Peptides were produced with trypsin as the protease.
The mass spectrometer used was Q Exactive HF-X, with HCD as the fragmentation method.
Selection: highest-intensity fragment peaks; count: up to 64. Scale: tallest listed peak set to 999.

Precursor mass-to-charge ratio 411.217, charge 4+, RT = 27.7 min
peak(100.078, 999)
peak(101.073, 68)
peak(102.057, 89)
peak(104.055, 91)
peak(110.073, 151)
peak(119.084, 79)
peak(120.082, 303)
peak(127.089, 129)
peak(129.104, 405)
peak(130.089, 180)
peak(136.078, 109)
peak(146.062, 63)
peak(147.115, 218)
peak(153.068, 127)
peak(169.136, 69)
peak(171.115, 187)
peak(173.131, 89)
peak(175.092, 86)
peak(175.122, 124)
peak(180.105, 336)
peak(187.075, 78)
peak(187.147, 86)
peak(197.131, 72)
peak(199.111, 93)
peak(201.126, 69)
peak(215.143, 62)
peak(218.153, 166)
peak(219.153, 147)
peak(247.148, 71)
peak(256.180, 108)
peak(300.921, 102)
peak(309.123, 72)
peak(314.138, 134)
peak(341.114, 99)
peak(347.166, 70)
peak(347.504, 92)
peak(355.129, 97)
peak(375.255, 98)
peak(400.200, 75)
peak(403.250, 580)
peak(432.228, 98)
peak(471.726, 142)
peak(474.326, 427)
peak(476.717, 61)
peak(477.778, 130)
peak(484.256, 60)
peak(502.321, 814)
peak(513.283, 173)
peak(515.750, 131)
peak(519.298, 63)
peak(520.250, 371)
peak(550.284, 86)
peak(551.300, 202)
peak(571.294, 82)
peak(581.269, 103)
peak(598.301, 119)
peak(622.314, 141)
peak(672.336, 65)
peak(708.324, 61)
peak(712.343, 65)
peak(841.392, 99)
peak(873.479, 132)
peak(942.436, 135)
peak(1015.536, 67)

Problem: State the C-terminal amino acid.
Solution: Lysine, i.e. K.

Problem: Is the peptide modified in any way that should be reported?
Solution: Modifications to report: none.

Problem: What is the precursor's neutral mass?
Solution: That works out to 1640.839 Da: (m/z − 1.00728) × 4.

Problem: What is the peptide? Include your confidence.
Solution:
1) RVFVTPTENNHEAK (prob. 90%)

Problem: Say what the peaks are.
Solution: 502.32: b4, 403.25: b3, 474.33: a4, 129.10: y1-H2O, 520.25: y9²⁺, 120.08: immonium F, 147.12: y1, 130.09: y1-NH3, 218.15: y2, 110.07: immonium H, 471.73: y8²⁺, 942.44: y8, 598.30: y5, 256.18: b2, 581.27: y5-NH3, 841.39: y7, 375.26: a3, 102.06: immonium E, 571.29: b10-NH3²⁺, 347.17: y9³⁺, 201.13: y2-NH3, 712.34: y6, 484.26: y4

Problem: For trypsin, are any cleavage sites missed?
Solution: 1; cleavage was missed after R1.

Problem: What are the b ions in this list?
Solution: b2, b3 and b4.

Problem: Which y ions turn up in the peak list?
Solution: y1, y2, y4, y5, y6, y7, y8 and y9.

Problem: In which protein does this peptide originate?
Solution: Putative gluconeogenesis factor (RAK27_08760, A0AAW9K2P0, Carnobacterium maltaromaticum), residues 164 to 177.